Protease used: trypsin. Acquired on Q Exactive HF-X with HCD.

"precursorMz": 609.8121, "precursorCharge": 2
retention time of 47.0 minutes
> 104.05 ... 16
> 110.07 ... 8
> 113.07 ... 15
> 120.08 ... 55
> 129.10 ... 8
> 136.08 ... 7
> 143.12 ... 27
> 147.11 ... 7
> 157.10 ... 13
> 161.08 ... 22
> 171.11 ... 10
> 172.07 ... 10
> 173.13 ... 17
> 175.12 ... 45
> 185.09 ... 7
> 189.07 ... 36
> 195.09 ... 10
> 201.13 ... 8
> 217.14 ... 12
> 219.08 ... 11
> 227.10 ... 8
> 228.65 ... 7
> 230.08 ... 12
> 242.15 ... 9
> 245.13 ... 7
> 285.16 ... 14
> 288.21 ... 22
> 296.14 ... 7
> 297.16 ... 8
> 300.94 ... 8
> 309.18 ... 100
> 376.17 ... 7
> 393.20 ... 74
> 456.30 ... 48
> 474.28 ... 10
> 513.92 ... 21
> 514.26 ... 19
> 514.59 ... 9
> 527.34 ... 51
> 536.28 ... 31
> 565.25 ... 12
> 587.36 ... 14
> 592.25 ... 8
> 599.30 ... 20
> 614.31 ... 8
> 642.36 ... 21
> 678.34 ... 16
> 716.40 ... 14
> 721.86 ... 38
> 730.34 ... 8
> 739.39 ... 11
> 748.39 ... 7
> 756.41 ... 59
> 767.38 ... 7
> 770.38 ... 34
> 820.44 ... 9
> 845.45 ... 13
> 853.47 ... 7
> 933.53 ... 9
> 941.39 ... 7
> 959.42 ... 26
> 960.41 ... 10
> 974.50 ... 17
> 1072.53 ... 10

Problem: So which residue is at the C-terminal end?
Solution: Arginine (R)

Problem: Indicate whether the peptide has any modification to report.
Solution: None to report.

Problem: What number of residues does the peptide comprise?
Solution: The peptide has 10 residues.

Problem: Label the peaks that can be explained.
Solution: {"175.12": "y1 +R", "474.28": "y4 +LAD", "587.36": "y5 +I", "716.40": "y6 +E", "845.45": "y7 +E", "974.50": "y8 +E", "536.28": "y9 2+ +P", "245.13": "b2 +FP", "217.14": "a2", "120.08": "imm. F"}

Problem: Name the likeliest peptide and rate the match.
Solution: {"FPEEEILADR": "99%"}

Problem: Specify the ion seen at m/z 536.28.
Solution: The identity of the m/z 536.28 peak is y9 2+: the last 9 residues (PEEEILADR), charge 2+.

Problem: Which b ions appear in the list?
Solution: b2.